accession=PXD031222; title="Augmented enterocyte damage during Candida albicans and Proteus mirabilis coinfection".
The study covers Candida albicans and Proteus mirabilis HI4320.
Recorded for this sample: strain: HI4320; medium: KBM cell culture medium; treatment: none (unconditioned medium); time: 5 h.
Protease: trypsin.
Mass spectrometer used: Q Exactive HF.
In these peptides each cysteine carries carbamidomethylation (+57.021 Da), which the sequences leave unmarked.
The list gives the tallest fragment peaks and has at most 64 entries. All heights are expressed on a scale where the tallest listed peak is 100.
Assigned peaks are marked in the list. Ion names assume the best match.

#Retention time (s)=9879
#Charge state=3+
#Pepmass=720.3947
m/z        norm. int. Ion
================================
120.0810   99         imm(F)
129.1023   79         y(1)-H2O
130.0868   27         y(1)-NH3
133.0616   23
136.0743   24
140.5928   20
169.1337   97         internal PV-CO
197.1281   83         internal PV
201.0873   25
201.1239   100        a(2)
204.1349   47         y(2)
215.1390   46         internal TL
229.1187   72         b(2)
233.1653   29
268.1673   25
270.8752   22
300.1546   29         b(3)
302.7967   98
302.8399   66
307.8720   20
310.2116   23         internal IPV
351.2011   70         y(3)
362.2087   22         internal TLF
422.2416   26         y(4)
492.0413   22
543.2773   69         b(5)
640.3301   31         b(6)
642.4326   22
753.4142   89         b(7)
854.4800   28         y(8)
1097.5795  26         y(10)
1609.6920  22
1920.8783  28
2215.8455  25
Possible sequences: {"DLAKDPIPVLDQATLFAFGK": "almost certain"}
Modified residues: none
Molecular formula: C101H159N23O29
Calculated mass: 2158.1674 Da
Precursor error: -2.4 ppm
Intensity explained: 69%
Cleavages seen: 10 of 19
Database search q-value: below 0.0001
From protein: FMN dependent NADH:quinone oxidoreductase (acpD, B4ETS1)
Taxon: Proteus mirabilis
Precursor neutral mass: 2158.162 Da